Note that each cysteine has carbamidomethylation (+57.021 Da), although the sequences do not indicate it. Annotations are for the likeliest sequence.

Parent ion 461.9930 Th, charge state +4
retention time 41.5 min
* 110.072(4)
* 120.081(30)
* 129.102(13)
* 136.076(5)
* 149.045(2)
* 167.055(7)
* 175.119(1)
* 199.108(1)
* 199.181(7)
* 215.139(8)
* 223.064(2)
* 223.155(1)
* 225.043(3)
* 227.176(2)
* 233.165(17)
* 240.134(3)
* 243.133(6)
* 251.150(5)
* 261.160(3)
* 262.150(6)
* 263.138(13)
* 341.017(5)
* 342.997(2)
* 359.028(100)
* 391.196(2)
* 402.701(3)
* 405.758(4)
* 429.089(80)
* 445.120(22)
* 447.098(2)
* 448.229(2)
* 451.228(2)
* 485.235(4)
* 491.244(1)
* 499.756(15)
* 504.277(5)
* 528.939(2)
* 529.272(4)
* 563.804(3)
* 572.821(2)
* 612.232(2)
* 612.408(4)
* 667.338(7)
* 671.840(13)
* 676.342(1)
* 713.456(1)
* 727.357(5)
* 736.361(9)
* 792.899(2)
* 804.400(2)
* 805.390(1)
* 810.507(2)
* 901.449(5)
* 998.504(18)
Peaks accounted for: 110.072 = imm. H, 120.081 = imm. F, 136.076 = imm. Y, 175.119 = y_1, 233.165 = a_2, 261.160 = b_2, 262.150 = y_2, 391.196 = y_3, 402.701 = y_6++, 448.229 = y_11+++, 451.228 = y_7++, 491.244 = y_12+++, 499.756 = y_8++, 504.277 = y_4, 528.939 = y_13+++, 529.272 = y_13+++ 13C, 563.804 = y_9++, 667.338 = y_5, 671.840 = y_11++, 727.357 = y_12-H2O++, 736.361 = y_12++, 792.899 = y_13++, 804.400 = y_6, 901.449 = y_7, 998.504 = y_8
Top hit: FIIQ(deam)SEKPPHYLESR [0.99]
PTMs: deamidation on Q4; Monoisotopic mass: 1843.9468 Da; Precursor mass error: -2.1 ppm; Bonds covered: 12 of 14; Organism: Homo sapiens; Neutral mass: 1843.943 Da

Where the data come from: Species: Homo sapiens. For digestion, trypsin was used. These are HCD spectra.